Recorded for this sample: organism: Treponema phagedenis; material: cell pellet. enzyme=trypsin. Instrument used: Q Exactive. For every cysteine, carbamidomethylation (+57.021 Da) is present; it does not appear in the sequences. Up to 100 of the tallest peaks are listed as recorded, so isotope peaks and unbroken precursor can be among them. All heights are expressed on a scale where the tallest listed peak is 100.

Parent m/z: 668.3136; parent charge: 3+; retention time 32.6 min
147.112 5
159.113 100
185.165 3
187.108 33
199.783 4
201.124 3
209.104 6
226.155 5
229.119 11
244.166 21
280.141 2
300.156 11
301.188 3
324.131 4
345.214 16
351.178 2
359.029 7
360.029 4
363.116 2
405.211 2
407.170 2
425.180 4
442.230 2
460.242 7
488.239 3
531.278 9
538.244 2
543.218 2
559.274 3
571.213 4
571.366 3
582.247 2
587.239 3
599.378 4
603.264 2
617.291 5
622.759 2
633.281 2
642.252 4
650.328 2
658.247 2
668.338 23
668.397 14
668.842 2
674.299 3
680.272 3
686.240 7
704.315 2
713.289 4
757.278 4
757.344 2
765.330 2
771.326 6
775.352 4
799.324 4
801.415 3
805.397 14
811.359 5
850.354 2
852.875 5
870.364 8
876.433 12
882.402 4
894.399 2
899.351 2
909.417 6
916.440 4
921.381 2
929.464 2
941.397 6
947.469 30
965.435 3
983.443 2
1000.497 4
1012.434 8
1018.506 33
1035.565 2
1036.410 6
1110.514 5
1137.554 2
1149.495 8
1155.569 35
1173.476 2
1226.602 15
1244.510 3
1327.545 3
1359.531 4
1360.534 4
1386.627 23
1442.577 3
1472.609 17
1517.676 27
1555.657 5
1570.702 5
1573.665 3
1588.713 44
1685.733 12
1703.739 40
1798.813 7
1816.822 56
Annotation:
- y1, 147.11
- a2, 159.11
- b2, 187.11
- int. LD-CO, 201.12
- int. AH, 209.10
- y2-H2O, 226.16
- int. LD, 229.12
- y2, 244.17
- int. AHA, 280.14
- int. LDA, 300.16
- int. HAD, 324.13
- y3, 345.21
- int. AHAA, 351.18
- int. AMC, 363.12
- int. HADT, 425.18
- y4-H2O, 442.23
- y4, 460.24
- y5, 531.28
- b6, 617.29
- y6-H2O, 650.33
- y7, 805.40
- y8, 876.43
- y9-H2O, 929.46
- y9, 947.47
- y10-H2O, 1000.50
- y10, 1018.51
- y11-H2O, 1137.55
- y11, 1155.57
- y12, 1226.60
- y13, 1386.63
- y14, 1517.68
- y15-H2O, 1570.70
- y15, 1588.71
- y16-H2O, 1685.73
- y16, 1703.74
- y17-H2O, 1798.81
- y17, 1816.82
Likeliest peptide: SVLDAMCAHAAAHHADTPK, probability 99%
PTMs: only the fixed ones; Elemental formula: C83H131N27O27S2; Theoretical neutral mass: 2001.9149 Da; Explained intensity: 69%; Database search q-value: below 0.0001; Measured neutral mass: 2001.919 Da; Order taken from the database: S1-V2